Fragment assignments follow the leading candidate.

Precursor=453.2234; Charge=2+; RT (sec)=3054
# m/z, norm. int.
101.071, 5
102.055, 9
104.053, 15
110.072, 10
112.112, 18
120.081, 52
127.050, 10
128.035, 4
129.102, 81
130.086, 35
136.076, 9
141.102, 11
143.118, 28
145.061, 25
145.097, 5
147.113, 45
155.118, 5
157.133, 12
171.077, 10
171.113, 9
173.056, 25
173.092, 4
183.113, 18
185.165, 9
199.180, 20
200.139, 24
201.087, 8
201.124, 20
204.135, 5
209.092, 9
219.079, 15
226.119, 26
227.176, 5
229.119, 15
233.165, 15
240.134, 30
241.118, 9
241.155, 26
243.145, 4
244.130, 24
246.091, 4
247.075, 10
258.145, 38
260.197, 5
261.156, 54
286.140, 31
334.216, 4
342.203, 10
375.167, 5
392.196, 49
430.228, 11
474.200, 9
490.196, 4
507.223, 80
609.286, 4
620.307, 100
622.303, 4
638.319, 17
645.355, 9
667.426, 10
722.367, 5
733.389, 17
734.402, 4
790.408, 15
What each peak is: 147.11 y1 +K, 261.16 y2 +N, 392.20 y3 +M, 507.22 y4 +D, 620.31 y5 +L, 733.39 y6 +L, 790.41 y7 +G, 173.06 b2 +N(+0.98)G, 286.14 b3 +L, 129.10 y1-H2O, 130.09 y1-NH3, 243.15 y2-H2O, 244.13 y2-NH3, 375.17 y3-NH3, 490.20 y4-NH3, 145.06 a2, 258.15 a3, 143.12 internal GL-CO, 171.11 internal GL, 199.18 internal LL-CO, 201.12 internal LD-CO, 219.08 internal DM-CO, 227.18 internal LL, 229.12 internal LD, 246.09 internal MN, 247.08 internal DM, 342.20 internal LLD, 474.20 internal LDMN, 104.05 imm(M)
Top hit: N(+0.98)GLLDMNK (0.99)
Precursor error: -0.2 ppm
Backbone bonds with an ion: 7 of 7
Protein's organism: Homo sapiens
Observed mass: 904.432 Da
Order not fixed by the main ion series: none

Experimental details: The sample derives from Homo sapiens. Experimental condition: method: Q Exactive, LC-MS/MS. Cleavage enzyme: trypsin. The method of fragmentation was HCD.